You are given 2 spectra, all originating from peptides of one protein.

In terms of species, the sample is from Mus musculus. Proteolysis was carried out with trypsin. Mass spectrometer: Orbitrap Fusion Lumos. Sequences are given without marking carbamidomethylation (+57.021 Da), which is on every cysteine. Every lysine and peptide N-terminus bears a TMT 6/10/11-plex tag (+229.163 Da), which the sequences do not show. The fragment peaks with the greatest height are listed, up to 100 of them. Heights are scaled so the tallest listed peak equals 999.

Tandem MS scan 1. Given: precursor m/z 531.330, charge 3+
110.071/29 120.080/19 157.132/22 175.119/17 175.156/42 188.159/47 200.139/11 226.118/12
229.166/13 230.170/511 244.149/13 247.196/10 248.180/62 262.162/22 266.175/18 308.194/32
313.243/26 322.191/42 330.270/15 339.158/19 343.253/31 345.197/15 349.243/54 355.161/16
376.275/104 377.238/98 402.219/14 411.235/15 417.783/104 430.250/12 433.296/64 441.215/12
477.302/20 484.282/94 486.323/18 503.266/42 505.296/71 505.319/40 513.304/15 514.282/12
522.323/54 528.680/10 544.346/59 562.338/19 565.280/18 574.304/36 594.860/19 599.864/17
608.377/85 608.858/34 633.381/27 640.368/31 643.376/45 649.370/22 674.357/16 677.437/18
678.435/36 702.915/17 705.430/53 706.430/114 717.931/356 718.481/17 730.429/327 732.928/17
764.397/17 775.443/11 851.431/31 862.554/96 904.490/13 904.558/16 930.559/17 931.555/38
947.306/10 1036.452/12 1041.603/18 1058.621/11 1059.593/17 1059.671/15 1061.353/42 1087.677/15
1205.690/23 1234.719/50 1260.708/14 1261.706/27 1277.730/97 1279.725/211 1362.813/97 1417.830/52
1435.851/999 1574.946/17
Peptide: FQKPQEK 0.99
Ions assigned:
  120.080 Imm-F
  230.170 cleaved tag
  244.149 y4+++
  349.243 a1
  355.161 PQE internal
  376.275 y1
  377.238 b1
  477.302 a2
  505.296 b2
  505.319 y2
  608.377 y6++
  608.858 b6++
  633.381 y3
  730.429 y4
  862.554 b3

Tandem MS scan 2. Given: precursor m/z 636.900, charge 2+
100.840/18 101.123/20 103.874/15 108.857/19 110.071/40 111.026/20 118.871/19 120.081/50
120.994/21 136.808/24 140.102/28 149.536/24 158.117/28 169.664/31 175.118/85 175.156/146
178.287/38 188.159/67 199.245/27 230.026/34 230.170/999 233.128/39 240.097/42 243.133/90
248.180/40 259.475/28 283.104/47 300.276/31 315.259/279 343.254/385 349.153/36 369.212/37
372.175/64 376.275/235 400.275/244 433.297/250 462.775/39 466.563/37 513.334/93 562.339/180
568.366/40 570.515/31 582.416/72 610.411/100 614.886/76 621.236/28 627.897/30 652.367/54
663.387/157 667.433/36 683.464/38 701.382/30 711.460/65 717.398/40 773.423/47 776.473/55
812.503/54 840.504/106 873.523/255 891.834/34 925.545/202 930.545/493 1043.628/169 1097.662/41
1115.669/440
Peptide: LGPLTEGK 0.99
Ions assigned:
  230.170 cleaved tag
  315.259 a1
  343.254 b1
  369.212 GPLT internal
  376.275 y1
  400.275 b2
  433.297 y2
  562.339 y3
  582.416 a4
  610.411 b4
  627.897 precursor-H2O++
  663.387 y4
  683.464 a5
  711.460 b5
  776.473 y5
  812.503 a6
  840.504 b6
  873.523 y6
  930.545 y7

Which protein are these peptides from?
Laminin subunit alpha-1 (Lama1, P19137).